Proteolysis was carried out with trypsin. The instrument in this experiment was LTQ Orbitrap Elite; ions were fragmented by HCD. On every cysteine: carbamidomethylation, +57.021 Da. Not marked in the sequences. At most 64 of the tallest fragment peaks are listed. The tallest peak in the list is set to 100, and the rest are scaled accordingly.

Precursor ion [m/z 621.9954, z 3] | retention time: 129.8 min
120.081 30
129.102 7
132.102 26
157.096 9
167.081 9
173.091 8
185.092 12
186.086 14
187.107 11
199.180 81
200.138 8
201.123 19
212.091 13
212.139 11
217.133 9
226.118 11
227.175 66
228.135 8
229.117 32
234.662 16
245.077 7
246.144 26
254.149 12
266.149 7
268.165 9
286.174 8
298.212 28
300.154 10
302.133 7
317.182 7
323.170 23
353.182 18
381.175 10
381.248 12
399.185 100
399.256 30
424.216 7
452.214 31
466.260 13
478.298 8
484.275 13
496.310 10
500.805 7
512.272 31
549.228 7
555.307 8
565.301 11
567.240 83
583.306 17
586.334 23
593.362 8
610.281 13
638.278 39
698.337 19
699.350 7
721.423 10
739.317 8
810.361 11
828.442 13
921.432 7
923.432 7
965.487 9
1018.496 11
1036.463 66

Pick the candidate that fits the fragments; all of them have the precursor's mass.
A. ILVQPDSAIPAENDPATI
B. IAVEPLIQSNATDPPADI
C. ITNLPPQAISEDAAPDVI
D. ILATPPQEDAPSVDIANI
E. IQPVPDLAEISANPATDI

Option: D; peptide: ILATPPQEDAPSVDIANI. A count of matched b and y ions gives 2 for A, 2 for B, 1 for C, 11 for D and 1 for E.

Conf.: 99%
Fragment matches: 132.102 [y1] | 246.144 [y2] | 317.182 [y3] | 828.442 [y8] | 227.175 [b2] | 298.212 [b3] | 399.256 [b4] | 496.310 [b5] | 593.362 [b6] | 721.423 [b7] | 965.487 [b9] | 228.135 [y2-H2O] | 229.117 [y2-NH3] | 300.154 [y3-NH3] | 381.248 [b4-H2O] | 478.298 [b5-H2O] | 199.180 [a2] | 268.165 [internal LAT-H2O] | 286.174 [internal LAT] | 302.133 [internal SVD] | 323.170 [internal PPQ] | 399.185 [internal PSVD] | 424.216 [internal TPPQ] | 452.214 [internal PPQE] | 512.272 [internal PSVDI] | 567.240 [internal PPQED] | 583.306 [internal PSVDIA] | 638.278 [internal PPQEDA]